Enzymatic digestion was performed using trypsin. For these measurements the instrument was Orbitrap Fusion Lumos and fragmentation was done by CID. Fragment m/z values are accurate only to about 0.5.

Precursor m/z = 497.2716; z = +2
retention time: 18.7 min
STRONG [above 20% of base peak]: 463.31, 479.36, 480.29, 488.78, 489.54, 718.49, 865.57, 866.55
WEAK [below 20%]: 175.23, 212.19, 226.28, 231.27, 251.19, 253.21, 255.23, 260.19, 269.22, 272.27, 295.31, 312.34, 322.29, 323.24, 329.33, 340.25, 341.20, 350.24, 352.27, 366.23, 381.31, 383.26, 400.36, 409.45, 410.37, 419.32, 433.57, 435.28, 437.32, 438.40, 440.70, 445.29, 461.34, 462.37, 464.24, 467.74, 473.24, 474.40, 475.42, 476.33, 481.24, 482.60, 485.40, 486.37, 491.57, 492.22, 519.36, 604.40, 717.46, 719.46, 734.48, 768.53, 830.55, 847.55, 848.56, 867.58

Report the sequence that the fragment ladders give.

Given a precursor m/z of 497.2716 and a charge of 2+, the neutral mass equals 992.529 Da.

Stepping through the y ions from the C-terminus, beginning from water plus a proton (19.018):
y 475.42: +456.40 = an unresolved gap
y 604.40: +128.98 = E
y 718.49: +114.09 = N
y 865.57: +147.08 = F
Between the last y ion and the whole peptide (MH+): 127.97 = K/Q

Here is the b series, read from the N-terminus and starting from a proton (1.007):
b 519.36: +518.35 = an unresolved gap
b 734.48: +215.12 = possibly K/Q + S, or N + T
b 847.55: +113.07 = L/I
MH+ minus water minus the last b ion: 127.98 = K/Q

That gives (K/Q)FNE[215.12]L(K/Q); these steps do not settle the rest. Mass does not tell L from I, so L stands for either.

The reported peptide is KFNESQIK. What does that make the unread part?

215.12: SQ, 215.091 by calculation
The whole peptide comes to 992.529 Da, against 992.529 measured.

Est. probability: 99%
Peak labels:
* 475.42 = y4
* 476.33 = y4 13C
* 519.36 = b4
* 604.40 = y5
* 717.46 = b6-17
* 718.49 = y6
* 719.46 = y6 13C
* 734.48 = b6
* 830.55 = b7-17
* 847.55 = b7
* 865.57 = y7
* 866.55 = y7 13C